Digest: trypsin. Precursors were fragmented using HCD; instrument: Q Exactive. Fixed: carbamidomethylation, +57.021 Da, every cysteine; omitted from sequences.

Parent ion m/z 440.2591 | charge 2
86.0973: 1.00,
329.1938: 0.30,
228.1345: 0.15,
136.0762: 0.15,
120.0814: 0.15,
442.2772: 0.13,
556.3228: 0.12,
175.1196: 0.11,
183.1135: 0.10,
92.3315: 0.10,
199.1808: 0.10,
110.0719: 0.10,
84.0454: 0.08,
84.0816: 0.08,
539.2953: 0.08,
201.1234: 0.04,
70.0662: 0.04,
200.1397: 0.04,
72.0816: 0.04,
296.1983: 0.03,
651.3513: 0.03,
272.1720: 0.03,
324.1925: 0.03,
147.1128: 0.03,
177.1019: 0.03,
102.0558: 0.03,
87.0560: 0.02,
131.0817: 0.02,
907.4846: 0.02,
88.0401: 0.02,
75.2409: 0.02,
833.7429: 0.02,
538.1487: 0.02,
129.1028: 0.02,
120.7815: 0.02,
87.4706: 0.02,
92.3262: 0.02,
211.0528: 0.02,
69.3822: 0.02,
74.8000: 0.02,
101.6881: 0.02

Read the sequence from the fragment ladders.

At charge 2+, a precursor m/z of 440.2591 gives a neutral mass of 878.504 Da.

Here is the y series, read from the C-terminus and starting from water plus a proton (19.018):
y1 175.1196: +156.1018 = R
y2 272.1720: +97.0524 = P
y3 329.1938: +57.0218 = G
y4 442.2772: +113.0834 = L/I
y5 556.3228: +114.0456 = N
Interval from the last y ion to the full peptide (MH+): 323.19 = a gap, left open

These steps get as far as (323.19 Da)NLGPR, leaving the gaps open. Any L could be I.

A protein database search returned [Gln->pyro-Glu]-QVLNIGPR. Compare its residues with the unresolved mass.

[Gln->pyro-Glu]-QVL weighs 323.185, for the gap of 323.19.
Peptide mass: 878.497 Da (calculated).

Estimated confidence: confident, 99%
Fragment annotation: imm P 70.0662, imm V 72.0816, a1 84.0454, imm L/I 86.0973, imm N 87.0560, y1 175.1196, a2 183.1135, int LN-28 200.1397, int LN 228.1345, y2 272.1720, a3 296.1983, b3 324.1925, y3 329.1938, y4 442.2772, y5-17 539.2953, y5 556.3228